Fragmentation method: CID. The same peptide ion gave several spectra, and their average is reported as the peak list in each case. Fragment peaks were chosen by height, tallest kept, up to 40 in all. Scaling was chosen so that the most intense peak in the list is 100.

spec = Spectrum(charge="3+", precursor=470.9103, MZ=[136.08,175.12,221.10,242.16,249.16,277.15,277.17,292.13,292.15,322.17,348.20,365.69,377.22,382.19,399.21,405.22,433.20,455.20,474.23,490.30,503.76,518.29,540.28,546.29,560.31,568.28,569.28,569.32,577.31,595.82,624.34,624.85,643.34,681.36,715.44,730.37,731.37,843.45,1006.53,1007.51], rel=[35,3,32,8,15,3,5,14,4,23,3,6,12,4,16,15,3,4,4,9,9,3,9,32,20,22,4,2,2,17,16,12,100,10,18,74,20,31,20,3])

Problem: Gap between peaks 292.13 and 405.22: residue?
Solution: Difference 113.09, in line with leucine or isoleucine (L/I) (residue mass 113.08).

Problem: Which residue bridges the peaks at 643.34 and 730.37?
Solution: For a gap of 87.03, the match is serine (S), with residue mass 87.03.

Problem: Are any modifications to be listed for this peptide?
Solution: No modifications to list.

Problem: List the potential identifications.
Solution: YGAIYLSPFSHR
Estimated probability: 0.99

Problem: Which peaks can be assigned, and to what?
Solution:
  136.08 imm. Y
  175.12 y1
  221.10 b2
  242.16 internal GAI
  292.13 b3
  322.17 y5++
  348.20 internal AIY
  365.69 y6++
  377.22 a4
  382.19 y3-NH3
  399.21 y3
  405.22 b4
  503.76 y8++
  540.28 a5
  546.29 y4
  560.31 y9++
  568.28 b5
  569.28 b5 isotope
  595.82 y10++
  624.34 y11++
  624.85 y11++ isotope
  643.34 y5
  681.36 b6
  730.37 y6
  731.37 y6 isotope
  843.45 y7
  1006.53 y8